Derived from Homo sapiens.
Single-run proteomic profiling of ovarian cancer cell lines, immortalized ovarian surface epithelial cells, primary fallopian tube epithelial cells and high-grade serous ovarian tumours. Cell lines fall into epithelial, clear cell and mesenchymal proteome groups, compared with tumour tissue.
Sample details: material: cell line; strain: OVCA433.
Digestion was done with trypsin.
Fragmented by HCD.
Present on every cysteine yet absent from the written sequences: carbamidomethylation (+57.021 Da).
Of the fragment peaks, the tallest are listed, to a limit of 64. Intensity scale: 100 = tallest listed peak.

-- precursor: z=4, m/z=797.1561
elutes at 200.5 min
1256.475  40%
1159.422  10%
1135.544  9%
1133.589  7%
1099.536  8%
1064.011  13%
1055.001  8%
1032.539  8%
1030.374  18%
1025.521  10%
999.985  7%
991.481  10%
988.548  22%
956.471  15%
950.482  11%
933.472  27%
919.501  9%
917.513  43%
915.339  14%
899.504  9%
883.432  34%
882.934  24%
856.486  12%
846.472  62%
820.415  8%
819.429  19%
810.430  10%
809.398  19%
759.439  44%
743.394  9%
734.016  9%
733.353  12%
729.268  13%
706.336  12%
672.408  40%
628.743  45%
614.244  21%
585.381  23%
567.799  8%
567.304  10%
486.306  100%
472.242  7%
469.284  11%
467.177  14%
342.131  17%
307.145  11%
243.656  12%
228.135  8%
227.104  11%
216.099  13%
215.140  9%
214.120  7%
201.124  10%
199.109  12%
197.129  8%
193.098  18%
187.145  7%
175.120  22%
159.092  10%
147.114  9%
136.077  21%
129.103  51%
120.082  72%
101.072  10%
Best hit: LKDDLGTITNKCEEFFSQAAASSSVPTLR, probability 98%
Modifications: only the fixed ones; Chemical formula: C137H221N37O48S; Precursor error: +7.6 ppm; Explained intensity: 59%; Source protein: Dystonin (DST, Q03001); Location: 1119-1147; Species: Homo sapiens; Observed mass: 3184.595 Da
Labelled peaks: 486.306 = y4, 120.082 = immonium F, 846.472 = y8, 759.439 = y7, 917.513 = y9, 672.408 = y6, 883.432 = b15++ M+1, 882.934 = b15++, 585.381 = y5, 175.120 = y1, 988.548 = y10, 809.398 = b14++, 956.471 = b16++, 216.099 = internal-TN, 1064.011 = b18++, 199.109 = internal-PT, 733.353 = b19+++, 243.656 = y4++, 856.486 = b8, 469.284 = y4-NH3, 101.072 = immonium Q, 991.481 = b17-NH3++, 899.504 = y9-H2O, 215.140 = internal-TI, 743.394 = b7, 197.129 = internal-VP, 1099.536 = b19++, 1055.001 = b18-H2O++, 999.985 = b17++, 214.120 = internal-AAA, 472.242 = b4, 187.145 = internal-TI-CO